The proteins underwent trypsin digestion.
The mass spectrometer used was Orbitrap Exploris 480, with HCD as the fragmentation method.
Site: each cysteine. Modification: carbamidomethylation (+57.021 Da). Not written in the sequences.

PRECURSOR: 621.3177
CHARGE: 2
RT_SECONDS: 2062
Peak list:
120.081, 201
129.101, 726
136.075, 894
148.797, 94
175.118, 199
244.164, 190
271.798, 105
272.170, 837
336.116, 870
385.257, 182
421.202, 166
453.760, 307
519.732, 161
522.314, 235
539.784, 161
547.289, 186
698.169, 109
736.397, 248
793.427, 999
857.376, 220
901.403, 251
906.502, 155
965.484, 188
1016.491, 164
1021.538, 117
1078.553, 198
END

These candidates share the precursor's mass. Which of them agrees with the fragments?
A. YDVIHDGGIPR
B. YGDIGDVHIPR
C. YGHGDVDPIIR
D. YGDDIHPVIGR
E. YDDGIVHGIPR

Result: B, YGDIGDVHIPR.

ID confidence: 99%
Assigned peaks: 793.427 y7, 136.075 immonium Y, 336.116 b3, 272.170 y2, 453.760 y8++, 736.397 y6, 522.314 y4, 857.376 b8, 175.118 y1, 1078.553 y10, 385.257 y3, 539.784 y10++, 906.502 y8, 1021.538 y9